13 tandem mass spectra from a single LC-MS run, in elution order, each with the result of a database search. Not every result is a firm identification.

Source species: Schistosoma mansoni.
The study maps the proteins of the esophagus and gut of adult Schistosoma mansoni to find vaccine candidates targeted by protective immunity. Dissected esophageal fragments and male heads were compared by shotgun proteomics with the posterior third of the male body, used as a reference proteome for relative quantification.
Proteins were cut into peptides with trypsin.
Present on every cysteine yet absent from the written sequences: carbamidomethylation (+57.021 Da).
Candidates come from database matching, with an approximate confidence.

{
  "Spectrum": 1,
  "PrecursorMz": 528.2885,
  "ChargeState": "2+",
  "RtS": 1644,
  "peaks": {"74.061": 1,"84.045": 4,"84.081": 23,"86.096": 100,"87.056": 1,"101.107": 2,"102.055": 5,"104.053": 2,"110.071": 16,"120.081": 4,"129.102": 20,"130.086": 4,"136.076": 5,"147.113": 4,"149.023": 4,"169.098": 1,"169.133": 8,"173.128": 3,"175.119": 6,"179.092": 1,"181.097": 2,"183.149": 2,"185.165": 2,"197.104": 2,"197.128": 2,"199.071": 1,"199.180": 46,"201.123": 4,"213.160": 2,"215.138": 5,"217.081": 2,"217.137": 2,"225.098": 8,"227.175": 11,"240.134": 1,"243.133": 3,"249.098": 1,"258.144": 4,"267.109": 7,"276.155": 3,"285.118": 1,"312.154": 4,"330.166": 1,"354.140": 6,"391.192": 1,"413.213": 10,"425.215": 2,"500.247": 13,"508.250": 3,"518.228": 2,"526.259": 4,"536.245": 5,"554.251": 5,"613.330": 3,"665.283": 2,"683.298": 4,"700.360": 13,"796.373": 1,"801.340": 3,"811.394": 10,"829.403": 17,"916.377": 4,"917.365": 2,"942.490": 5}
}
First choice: LLESISHEK (firm, 99%)
Modified residues: none
Protein's organism: Schistosoma mansoni
Precursor neutral mass: 1054.562 Da
Residues the ladder does not order: none
Matched peaks: 86.096 L/I immonium, 199.180 a2, 84.081 K-NH3 immonium, 129.102 y1-H2O, 829.403 y7, 110.071 H immonium, 700.360 y6, 500.247 y4, 227.175 b2, 413.213 y3, 811.394 y7-H2O, 225.098 int SH, 267.109 int HE, 354.140 int SHE, 102.055 E immonium, 942.490 y8, 215.138 int LE-CO, 147.113 y1, 258.144 y2-H2O, 201.123 int SI, 84.045 E-H2O immonium, 130.086 y1-NH3, 312.154 int LES-H2O, 276.155 y2, 173.128 int SI-CO, 243.133 int LE, 613.330 y5, 197.104 int SH-CO, 101.107 K immonium, 425.215 int SISH, 217.081 int ES, 199.071 int ES-H2O, 330.166 int LES, 249.098 int HE-H2O

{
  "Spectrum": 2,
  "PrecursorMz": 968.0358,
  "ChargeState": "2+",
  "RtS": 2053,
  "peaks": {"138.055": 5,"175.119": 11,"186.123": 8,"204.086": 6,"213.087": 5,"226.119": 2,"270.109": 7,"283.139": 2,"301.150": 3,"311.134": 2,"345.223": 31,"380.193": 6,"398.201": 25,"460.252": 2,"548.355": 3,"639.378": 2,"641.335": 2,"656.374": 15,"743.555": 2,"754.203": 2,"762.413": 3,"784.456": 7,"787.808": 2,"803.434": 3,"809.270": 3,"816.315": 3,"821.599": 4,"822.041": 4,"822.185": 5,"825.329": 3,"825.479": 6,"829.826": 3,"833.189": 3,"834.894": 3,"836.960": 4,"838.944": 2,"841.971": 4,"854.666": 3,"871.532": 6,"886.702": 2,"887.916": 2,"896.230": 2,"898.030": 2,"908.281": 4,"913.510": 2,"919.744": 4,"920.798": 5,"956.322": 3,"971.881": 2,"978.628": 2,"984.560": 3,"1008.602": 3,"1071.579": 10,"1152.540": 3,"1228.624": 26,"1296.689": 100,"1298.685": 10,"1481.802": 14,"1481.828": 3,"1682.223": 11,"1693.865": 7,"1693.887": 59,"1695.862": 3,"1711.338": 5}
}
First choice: KIPDGKPQSAEKPVDIGR (firm, 99%)
Modified residues: none
Protein's organism: Schistosoma mansoni
Precursor neutral mass: 1934.057 Da
Residues the ladder does not order: K1-I2, P3-D4, G5-K6, P7-Q8, S9-A10, E11-K12, P13-V14, I16-G17
Matched peaks: 1296.689 y12, 1693.887 y16, 345.223 y3, 398.201 int PDGK, 656.374 y6, 1481.802 y14, 175.119 y1, 1071.579 y10, 186.123 int GK, 270.109 int PDG, 213.087 int PD, 301.150 int DGK, 639.378 b6, 913.510 y8, 838.944 y16-NH3^2, 460.252 y4, 226.119 int PQ

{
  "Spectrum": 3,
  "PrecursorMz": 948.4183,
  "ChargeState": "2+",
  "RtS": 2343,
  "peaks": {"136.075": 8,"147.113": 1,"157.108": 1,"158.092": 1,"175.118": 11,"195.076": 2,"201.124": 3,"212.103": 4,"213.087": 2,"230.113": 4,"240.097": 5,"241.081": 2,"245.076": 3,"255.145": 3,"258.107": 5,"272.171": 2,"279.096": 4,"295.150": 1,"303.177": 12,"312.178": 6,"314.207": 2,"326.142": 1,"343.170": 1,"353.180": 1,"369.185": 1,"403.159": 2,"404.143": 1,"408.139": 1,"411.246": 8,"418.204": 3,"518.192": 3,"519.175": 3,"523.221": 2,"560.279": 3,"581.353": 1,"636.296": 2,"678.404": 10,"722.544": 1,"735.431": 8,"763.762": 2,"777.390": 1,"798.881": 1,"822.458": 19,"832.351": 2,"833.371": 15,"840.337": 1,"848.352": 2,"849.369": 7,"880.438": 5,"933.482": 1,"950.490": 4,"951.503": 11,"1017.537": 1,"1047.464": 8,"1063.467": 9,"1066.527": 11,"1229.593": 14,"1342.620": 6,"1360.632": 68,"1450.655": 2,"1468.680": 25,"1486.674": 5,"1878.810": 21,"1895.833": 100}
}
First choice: RGEVYEDVDGSESSNPR (good, 90%)
Modified residues: none
Protein's organism: Schistosoma mansoni
Precursor neutral mass: 1894.822 Da
Residues the ladder does not order: R1-E3, V4-D7, V8-D9, G10-E12, S13-N15
Matched peaks: 1895.833 parent, 833.371 y8, 175.118 y1, 1063.467 b9, 136.075 Y immonium, 1047.464 y10, 849.369 b7, 255.145 y2-NH3, 560.279 y5, 272.171 y2, 832.351 b7-NH3, 369.185 y3-NH3, 343.170 b3, 158.092 y1-NH3, 157.108 y1-H2O, 326.142 b3-NH3

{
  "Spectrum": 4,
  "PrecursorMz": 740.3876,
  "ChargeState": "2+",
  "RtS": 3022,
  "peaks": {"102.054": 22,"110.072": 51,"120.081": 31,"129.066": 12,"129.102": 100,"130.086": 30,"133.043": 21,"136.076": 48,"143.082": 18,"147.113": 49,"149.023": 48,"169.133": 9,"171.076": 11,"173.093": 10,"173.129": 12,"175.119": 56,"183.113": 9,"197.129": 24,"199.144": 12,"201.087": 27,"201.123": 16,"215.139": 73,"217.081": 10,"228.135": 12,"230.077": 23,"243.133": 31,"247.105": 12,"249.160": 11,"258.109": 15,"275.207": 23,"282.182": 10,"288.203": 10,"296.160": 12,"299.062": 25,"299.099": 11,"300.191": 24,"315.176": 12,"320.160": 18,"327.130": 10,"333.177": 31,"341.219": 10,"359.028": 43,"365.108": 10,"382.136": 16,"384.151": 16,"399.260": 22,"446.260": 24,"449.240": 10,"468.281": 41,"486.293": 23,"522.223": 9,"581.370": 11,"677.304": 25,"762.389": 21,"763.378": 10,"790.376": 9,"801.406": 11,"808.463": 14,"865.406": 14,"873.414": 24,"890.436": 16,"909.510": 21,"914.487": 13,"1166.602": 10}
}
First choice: ELAEQTYEQIKK (firm, 99%)
Modified residues: none
Protein's organism: Schistosoma mansoni
Precursor neutral mass: 1478.761 Da
Residues the ladder does not order: E1-L2, E4-Q5, Y7-I10
Matched peaks: 129.102 y1-H2O, 215.139 a2, 147.113 y1, 136.076 Y immonium, 243.133 b2, 130.086 y1-NH3, 275.207 y2, 102.054 a1, 909.510 y7, 808.463 y6, 296.160 b3-H2O, 1166.602 y9, 522.223 int EQTY

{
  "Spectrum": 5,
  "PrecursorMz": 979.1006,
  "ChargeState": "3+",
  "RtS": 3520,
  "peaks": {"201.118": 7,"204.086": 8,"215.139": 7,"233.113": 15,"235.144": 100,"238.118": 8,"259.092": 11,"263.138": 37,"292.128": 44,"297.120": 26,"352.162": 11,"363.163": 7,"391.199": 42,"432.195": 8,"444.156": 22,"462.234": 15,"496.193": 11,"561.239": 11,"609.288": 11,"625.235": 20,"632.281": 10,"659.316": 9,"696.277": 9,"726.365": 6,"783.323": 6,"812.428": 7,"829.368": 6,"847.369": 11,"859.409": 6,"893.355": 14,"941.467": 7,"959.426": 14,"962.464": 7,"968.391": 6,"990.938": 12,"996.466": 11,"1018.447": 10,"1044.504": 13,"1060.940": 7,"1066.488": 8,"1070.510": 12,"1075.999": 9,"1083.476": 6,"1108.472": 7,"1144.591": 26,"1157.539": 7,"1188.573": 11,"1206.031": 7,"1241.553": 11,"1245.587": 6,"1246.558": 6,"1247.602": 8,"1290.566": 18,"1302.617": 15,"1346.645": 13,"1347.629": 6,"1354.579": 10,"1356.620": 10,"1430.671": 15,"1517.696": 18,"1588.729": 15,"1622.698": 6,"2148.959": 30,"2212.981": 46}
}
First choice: VYQAGGM[Oxidation]PGGM[Oxidation]HEASGAGGGSGKGPTIEEVD (good, 90%)
Modified residues: oxidation on M7 and oxidation on M11
Precursor neutral mass: 2934.280 Da
Residues the ladder does not order: V1-Y2, G5-M7, P8-E13, G16-A17, G20-S21, G22-K23, G24-E29, V30-D31
Matched peaks: 235.144 a2, 2212.981 y24, 391.199 b3, 263.138 b2, 625.235 int PGGM[Oxidation]HE, 1517.696 y17, 1588.729 y18, 233.113 y2, 1302.617 y14, 1430.671 y16, 462.234 b4, 1044.504 y10, 496.193 int PGGM[Oxidation]H, 1188.573 y12, 1356.620 y15-NH3, 1354.579 b14-CH4SO, 659.316 b7-CH4SO, 363.163 int YQA, 1245.587 y13, 859.409 y8

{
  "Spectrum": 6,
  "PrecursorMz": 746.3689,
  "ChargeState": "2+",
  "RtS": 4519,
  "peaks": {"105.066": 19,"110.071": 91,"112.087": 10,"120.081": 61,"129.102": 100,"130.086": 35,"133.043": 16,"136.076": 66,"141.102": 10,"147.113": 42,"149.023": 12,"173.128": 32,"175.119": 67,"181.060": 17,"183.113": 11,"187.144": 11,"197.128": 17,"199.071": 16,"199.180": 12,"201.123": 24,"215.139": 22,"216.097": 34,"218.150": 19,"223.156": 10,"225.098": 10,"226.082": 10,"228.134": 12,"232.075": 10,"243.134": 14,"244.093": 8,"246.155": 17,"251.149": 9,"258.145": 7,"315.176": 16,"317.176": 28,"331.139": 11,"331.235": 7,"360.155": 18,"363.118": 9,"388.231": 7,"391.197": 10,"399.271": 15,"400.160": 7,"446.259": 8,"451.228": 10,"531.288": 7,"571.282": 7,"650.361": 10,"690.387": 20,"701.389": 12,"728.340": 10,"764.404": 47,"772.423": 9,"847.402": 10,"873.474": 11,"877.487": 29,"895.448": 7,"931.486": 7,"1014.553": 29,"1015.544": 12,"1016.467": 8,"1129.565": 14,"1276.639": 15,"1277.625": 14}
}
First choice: SQFDHLNYVVNR (firm, 99%)
Modified residues: none
Precursor neutral mass: 1490.723 Da
Residues the ladder does not order: S1-Q2, Y8-V9, V10-N11
Matched peaks: 110.071 H immonium, 175.119 y1, 136.076 Y immonium, 120.081 F immonium, 764.404 y6, 216.097 b2, 877.487 y7, 1014.553 y8, 199.071 b2-NH3, 1276.639 y10, 1129.565 y9, 112.087 R-NH3 immonium, 391.197 int LNY, 728.340 b6, 650.361 y5, 388.231 y3, 400.160 int FDH

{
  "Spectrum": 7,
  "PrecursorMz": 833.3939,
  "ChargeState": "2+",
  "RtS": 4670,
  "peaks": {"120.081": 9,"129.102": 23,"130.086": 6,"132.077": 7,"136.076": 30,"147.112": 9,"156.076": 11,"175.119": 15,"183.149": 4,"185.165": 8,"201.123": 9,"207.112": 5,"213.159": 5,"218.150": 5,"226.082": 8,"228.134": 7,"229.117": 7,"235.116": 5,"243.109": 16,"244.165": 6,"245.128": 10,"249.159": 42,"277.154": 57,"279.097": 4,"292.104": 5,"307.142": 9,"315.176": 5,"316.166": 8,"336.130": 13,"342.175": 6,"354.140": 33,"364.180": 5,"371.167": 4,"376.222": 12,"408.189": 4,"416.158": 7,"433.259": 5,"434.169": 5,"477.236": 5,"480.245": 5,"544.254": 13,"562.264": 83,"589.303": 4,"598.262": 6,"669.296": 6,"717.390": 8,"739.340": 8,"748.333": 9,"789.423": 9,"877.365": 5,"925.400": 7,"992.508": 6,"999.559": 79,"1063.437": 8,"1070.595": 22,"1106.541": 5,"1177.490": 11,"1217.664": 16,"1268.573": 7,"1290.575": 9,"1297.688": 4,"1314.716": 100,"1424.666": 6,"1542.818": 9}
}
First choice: YLVINADEGEPGTCK (firm, 99%)
Modified residues: only the fixed ones
Protein's organism: Schistosoma mansoni
Precursor neutral mass: 1664.773 Da
Residues the ladder does not order: Y1-L2, A6-D7, G9-E10, P11-G12
Matched peaks: 562.264 y5, 277.154 b2, 249.159 a2, 136.076 Y immonium, 129.102 y1-H2O, 544.254 y5-H2O, 376.222 b3, 1177.490 y11, 147.112 y1, 1290.575 y12, 748.333 y7, 789.423 b7, 307.142 y2, 1063.437 y10, 416.158 int PGTC, 130.086 y1-NH3, 877.365 y8, 408.189 y3

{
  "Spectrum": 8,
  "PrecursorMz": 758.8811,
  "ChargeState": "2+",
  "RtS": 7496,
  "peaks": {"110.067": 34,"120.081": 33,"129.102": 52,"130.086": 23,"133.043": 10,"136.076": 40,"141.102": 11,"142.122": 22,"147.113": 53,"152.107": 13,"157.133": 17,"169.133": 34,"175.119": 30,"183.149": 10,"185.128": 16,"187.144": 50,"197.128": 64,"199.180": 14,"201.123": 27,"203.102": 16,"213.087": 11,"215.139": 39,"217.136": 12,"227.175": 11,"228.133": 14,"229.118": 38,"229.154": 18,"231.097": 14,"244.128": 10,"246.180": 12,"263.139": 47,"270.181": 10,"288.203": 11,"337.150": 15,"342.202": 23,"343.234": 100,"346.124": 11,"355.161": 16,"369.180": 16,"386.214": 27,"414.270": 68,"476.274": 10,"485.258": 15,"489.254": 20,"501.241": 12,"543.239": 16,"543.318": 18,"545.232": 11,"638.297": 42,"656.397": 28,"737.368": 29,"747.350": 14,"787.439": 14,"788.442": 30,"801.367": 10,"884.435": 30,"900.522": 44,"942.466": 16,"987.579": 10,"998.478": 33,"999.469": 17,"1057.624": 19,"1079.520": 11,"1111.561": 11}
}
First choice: LDLLNFVHDQM[Oxidation]R (good, 90%)
Modified residues: oxidation on M11
Precursor neutral mass: 1515.748 Da
Residues the ladder does not order: L1-D2, L4-F6, V7-M11
Matched peaks: 638.297 y5-CH4SO, 229.118 b2, 998.478 y8-CH4SO, 120.081 F immonium, 884.435 y7-CH4SO, 175.119 y1, 737.368 y6-CH4SO, 201.123 a2, 386.214 y3-CH4SO, 342.202 b3, 501.241 y4-CH4SO, 1111.561 y9-CH4SO, 801.367 y6

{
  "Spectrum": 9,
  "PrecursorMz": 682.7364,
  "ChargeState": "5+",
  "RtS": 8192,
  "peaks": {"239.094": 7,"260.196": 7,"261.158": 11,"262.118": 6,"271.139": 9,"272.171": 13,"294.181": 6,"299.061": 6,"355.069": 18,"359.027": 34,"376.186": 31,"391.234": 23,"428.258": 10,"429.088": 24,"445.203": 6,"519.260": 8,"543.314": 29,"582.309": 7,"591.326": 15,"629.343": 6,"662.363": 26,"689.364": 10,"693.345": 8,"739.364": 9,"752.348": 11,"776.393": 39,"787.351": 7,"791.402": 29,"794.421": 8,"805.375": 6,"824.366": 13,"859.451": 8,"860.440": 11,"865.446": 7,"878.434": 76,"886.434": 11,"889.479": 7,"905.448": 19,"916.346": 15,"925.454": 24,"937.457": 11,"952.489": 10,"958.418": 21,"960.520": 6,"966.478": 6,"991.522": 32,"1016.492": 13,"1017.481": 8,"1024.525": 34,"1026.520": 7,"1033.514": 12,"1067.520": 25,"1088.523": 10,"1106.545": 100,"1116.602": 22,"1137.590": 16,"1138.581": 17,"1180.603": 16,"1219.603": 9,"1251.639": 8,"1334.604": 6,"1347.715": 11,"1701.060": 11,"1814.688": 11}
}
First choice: GNVAGDSKNDPPKEAESFMAQVIVMNHPGEIK (good, 90%)
Modified residues: none
Protein's organism: Schistosoma mansoni
Precursor neutral mass: 3408.646 Da
Residues the ladder does not order: G1-V3, A4-D10, P11-E16, S17-V22, N26-H27, P28-E30
Matched peaks: 776.393 y7-H2O, 1024.525 y9, 543.314 y5, 662.363 y6-H2O, 925.454 y8, 958.418 b10, 1137.590 y10, 1347.715 y12-NH3, 1088.523 b31^3, 271.139 b3, 794.421 y7, 260.196 y2, 805.375 b16^2, 445.203 int DSKN

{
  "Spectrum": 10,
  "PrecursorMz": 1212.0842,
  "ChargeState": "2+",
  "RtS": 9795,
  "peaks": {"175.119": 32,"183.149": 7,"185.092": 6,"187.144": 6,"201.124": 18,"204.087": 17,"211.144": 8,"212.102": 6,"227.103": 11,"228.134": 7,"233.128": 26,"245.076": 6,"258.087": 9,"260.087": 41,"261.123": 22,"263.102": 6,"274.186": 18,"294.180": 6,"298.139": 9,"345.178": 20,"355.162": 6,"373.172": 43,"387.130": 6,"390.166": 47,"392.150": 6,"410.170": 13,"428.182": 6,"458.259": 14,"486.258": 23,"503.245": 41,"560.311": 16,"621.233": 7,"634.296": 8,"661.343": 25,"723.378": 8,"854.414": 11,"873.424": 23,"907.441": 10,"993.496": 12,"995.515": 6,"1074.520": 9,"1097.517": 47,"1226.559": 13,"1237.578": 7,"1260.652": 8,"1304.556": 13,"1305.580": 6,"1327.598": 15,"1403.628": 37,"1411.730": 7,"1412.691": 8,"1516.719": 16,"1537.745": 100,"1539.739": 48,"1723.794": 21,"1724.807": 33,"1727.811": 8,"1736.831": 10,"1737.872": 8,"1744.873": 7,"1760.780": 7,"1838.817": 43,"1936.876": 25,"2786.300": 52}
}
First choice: SGFPYELIIVDDNSPDGTGEVAK (good, 90%)
Modified residues: none
Precursor neutral mass: 2422.154 Da
Residues the ladder does not order: S1-I8, N13-S14, P15-D16, G17-K23
Matched peaks: 1403.628 y14, 661.343 y7, 486.258 y5-NH3, 873.424 y9, 201.124 y2-NH3, 1516.719 y15, 1304.556 y13, 907.441 b8, 1074.520 y11
Probably mixed in: SGDIIVNGEPITEGWMYGTVQR (2+), giving 175.119 y1, 260.087 b3, 373.172 b4, 560.311 y5, 723.378 y6, 854.414 y7, 1097.517 y9, 1226.559 y10, 1327.598 y11, 1537.745 y13, 1723.794 y15

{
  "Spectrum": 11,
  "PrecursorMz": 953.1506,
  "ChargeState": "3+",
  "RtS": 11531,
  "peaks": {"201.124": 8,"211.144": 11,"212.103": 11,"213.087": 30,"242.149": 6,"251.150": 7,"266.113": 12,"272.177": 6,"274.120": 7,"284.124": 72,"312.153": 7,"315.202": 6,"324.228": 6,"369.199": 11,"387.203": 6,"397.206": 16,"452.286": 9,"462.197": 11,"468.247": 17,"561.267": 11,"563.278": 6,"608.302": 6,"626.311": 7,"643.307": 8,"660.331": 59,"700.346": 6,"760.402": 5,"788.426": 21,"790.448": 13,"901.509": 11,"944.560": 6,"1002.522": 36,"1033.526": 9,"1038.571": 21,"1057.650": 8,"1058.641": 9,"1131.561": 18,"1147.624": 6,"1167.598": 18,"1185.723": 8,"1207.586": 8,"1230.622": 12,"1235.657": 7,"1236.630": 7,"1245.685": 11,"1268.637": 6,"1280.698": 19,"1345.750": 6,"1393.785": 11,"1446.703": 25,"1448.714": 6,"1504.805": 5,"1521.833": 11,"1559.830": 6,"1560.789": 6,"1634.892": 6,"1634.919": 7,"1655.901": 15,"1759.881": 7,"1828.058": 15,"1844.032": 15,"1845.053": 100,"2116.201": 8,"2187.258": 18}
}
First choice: LSWLQEDLIAEISEVEPDTSRGEIK (good, 90%)
Modified residues: none
Protein's organism: Schistosoma mansoni
Precursor neutral mass: 2856.430 Da
Residues the ladder does not order: L1-S2, L4-I9, A10-I12, S13-E14, P17-D18, T19-K25
Matched peaks: 1002.522 y9, 1446.703 y13, 1131.561 y10, 790.448 y7, 1230.622 y11, 369.199 b3-H2O, 201.124 b2, 1759.881 y16, 387.203 b3

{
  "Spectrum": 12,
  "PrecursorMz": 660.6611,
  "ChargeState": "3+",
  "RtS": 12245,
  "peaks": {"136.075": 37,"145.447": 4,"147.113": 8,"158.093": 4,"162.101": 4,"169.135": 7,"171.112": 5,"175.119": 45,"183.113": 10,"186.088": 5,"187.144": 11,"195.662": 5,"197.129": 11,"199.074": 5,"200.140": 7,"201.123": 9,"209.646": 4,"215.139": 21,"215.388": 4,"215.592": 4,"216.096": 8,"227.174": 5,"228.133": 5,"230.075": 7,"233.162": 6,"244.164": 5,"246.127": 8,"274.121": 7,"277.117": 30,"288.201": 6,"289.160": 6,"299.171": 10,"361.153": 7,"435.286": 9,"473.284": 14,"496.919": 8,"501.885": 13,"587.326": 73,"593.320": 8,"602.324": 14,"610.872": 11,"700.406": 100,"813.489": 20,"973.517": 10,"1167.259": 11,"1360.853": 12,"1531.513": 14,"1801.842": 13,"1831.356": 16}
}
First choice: ELFECISQCILNALNR (good, 90%)
Modified residues: only the fixed ones
Protein's organism: Schistosoma mansoni
Precursor neutral mass: 1978.961 Da
Residues the ladder does not order: E1-Q8, A13-L14
Matched peaks: 700.406 y6, 587.326 y5, 175.119 y1, 277.117 int FE, 215.139 a2, 813.489 y7, 473.284 y4, 183.113 int IS-H2O, 299.171 int LNA, 973.517 y8, 201.123 int IS, 216.096 int SQ, 246.127 int CI-CO, 274.121 int CI, 361.153 int CIS, 200.140 int LN-CO, 289.160 y2, 228.133 int LN, 186.088 int NA, 227.174 int IL, 158.093 y1-NH3

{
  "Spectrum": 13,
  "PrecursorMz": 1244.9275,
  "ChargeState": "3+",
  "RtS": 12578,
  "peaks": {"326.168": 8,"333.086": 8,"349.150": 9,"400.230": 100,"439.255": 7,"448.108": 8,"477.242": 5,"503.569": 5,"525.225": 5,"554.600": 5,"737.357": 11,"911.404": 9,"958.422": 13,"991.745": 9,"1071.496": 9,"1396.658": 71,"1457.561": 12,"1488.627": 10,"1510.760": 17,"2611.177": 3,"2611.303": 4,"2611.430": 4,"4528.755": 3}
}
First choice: SNFFQLVAEDGIQLTDCGDIIPVELNEAEDPQR (tentative, 60%)
Precursor neutral mass: 3731.761 Da
Matched peaks: 400.230 y3, 1396.658 y12, 958.422 y8, 737.357 b6, 349.150 b3, 1071.496 y9, 333.086 int DCG, 326.168 int PVE, 448.108 int DCGD, 439.255 int DIIP